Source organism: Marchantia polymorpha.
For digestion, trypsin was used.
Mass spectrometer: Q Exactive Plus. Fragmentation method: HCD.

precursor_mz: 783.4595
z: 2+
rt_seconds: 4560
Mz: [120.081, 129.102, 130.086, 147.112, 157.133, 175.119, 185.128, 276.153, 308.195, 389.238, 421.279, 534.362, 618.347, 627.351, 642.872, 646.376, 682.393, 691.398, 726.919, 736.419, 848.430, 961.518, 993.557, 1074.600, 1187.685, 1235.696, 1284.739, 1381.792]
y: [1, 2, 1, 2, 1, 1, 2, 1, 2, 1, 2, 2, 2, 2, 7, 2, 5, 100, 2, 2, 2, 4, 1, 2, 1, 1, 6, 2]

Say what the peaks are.
y1 +K = 147.112; y2 +E = 276.153; y3 +L = 389.238; y5 +KE = 646.376; y7 +SD = 848.430; y8 +I = 961.518; y9 +I = 1074.600; y10 +L = 1187.685; y11 +P = 1284.739; y11(2+) = 642.872; y12 +P = 1381.792; y12(2+) = 691.398; y13(2+) +A = 726.919; b2 +LA = 185.128; y1-H2O = 129.102; y1-NH3 = 130.086; y12-H2O(2+) = 682.393; a2 = 157.133; PPL internal = 308.195; PPLI internal = 421.279; PPLII internal = 534.362

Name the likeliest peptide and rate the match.
LAPPLIISDKELEK
Estimated confidence: high, 99%
Also possible: -

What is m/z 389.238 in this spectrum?
mz=389.238; ion=y3; description=the last 3 residues (LEK), charge 1+

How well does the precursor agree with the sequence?
Error in ppm: -2.0 (calculated m/z 783.4611).

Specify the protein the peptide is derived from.
Uncharacterized protein (AXG93_1962s1670, A0A176WDP0), residues 468 to 481.

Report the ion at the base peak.
At m/z 691.398: y12(2+), corresponding to the last 12 residues (PPLIISDKELEK), charge 2+.